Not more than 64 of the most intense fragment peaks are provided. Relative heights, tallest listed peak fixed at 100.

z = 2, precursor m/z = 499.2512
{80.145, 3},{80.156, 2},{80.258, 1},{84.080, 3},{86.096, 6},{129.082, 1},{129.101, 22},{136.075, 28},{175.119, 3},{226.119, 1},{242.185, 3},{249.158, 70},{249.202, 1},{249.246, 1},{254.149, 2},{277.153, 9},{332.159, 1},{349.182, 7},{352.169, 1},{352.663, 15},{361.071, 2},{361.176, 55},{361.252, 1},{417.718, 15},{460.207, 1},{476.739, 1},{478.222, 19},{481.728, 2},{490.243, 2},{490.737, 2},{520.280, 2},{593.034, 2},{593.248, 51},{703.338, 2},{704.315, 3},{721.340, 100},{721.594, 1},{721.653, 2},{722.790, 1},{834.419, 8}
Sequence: YIKDESSR
Est. probability: 99%
Not ruled out: none found
Modified residues: none
Formula: C42H68N12O16
Cleavages seen: 6 of 7
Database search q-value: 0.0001
Measured neutral mass: 996.488 Da
Stretches of unproven order: none
Peak annotations:
{80.145, 3} none,{80.156, 2} none,{80.258, 1} none,{84.080, 3} immonium K-NH3,{86.096, 6} immonium L/I,{129.082, 1} none,{129.101, 22} none,{136.075, 28} immonium Y,{175.119, 3} y1,{226.119, 1} none,{242.185, 3} internal IK,{249.158, 70} a2,{249.202, 1} none,{249.246, 1} none,{254.149, 2} none,{277.153, 9} b2,{332.159, 1} y3-NH3,{349.182, 7} y3,{352.169, 1} y6-H2O++,{352.663, 15} y6-NH3++,{361.071, 2} none,{361.176, 55} y6++,{361.252, 1} none,{417.718, 15} y7++,{460.207, 1} y4-H2O,{476.739, 1} none,{478.222, 19} y4,{481.728, 2} none,{490.243, 2} precursor-H2O++,{490.737, 2} precursor-NH3++,{520.280, 2} b4,{593.034, 2} none,{593.248, 51} y5,{703.338, 2} y6-H2O,{704.315, 3} y6-NH3,{721.340, 100} y6,{721.594, 1} none,{721.653, 2} none,{722.790, 1} none,{834.419, 8} y7

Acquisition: Sample details: organism: Saccharomyces cerevisiae. Digestion was done with trypsin. The fragmentation method was HCD.